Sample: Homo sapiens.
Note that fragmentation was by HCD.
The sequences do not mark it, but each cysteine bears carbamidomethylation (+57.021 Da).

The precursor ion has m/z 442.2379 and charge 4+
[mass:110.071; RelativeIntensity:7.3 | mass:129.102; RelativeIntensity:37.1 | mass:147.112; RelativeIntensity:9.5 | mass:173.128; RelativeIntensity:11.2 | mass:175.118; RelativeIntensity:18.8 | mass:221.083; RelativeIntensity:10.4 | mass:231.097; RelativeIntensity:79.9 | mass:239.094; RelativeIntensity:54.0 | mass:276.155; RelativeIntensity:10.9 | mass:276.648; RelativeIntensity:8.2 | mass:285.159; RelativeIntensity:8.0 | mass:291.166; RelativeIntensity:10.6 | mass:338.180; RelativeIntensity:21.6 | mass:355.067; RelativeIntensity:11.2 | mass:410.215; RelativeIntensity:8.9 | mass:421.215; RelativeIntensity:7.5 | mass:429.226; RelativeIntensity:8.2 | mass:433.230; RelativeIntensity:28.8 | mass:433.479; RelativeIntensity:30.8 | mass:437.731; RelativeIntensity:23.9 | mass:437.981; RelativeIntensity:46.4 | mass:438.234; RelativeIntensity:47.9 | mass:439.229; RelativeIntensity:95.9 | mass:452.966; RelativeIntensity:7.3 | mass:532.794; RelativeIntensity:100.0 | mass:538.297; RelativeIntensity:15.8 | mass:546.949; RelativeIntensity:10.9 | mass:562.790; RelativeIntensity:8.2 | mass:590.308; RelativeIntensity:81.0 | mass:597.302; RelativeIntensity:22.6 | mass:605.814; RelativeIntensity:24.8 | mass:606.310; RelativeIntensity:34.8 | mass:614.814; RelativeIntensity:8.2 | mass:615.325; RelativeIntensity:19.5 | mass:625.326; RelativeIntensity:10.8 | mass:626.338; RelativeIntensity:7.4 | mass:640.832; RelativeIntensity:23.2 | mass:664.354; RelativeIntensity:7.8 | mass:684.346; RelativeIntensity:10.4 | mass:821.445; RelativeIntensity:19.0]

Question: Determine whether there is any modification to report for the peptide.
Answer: No.

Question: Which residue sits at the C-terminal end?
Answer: R = arginine.

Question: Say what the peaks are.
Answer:
ion	m/z
y1	175.118
y2	338.180
y3	439.229
y4	538.297
y5	625.326
y7	821.445
y9++	532.794
y10++	590.308
y11++	640.832
y12++	684.346
b11++	614.814
b11+++	410.215
b12++	664.354
y3-H2O	421.215
b5-H2O++	285.159
b10-NH3++	562.790
b11-H2O++	605.814
b11-NH3++	606.310
precursor-H2O++++	437.731
precursor-NH3++++	437.981
precursor-NH3++++ iso1	438.234

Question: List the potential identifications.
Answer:
1. KRNSTDSRPVSVTYR [0.99]

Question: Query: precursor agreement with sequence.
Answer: theoretical_mz=442.2380; error=-0.3 ppm.

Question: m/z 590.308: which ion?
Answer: You are looking at y10++ at m/z 590.308, which corresponds to the last 10 residues (DSRPVSVTYR), charge 2+.

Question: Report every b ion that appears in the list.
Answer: b11 and b12.